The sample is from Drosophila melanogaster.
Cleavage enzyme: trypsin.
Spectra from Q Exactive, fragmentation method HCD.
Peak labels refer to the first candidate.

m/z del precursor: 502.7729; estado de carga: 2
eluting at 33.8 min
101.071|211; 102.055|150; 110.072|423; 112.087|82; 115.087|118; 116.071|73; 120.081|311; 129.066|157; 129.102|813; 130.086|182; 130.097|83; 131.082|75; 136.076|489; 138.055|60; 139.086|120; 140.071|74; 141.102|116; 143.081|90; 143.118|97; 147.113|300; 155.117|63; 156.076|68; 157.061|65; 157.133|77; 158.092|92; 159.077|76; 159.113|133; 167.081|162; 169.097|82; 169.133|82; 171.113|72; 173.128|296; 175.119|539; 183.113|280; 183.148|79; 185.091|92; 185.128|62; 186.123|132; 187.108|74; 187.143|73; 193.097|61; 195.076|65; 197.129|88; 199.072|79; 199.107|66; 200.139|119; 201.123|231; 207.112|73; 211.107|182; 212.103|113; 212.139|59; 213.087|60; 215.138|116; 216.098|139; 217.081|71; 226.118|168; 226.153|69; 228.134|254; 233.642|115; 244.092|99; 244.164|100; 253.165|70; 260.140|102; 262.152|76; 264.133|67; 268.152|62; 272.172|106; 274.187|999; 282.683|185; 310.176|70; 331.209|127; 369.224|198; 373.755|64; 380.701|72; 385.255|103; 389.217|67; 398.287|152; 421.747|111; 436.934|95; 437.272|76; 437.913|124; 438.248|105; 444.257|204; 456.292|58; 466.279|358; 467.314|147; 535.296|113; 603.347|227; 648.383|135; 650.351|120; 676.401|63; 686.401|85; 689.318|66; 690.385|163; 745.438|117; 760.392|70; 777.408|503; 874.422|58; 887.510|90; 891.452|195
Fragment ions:
  175.119 y1
  274.187 y2
  389.217 y3
  603.347 y5
  777.408 y7
  891.452 y8
  228.134 b2
  158.092 y1-NH3
  874.422 y8-NH3
  211.107 b2-NH3
  200.139 a2
  112.087 imm. R-NH3
Candidate sequences:
* LNSSTLDVR (99%)
Elemental formula: C41H73N13O16 | Monoisotopic mass: 1003.5298 Da | Mass error: +1.4 ppm | Explained intensity: 22% | Backbone bonds with an ion: 6 of 8 | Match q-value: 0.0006 | Protein: Protein slender lobes (sle, Q8INM3) | Position in protein: 44-52 | Protein's organism: Drosophila melanogaster | Residues the ladder does not order: T5-L6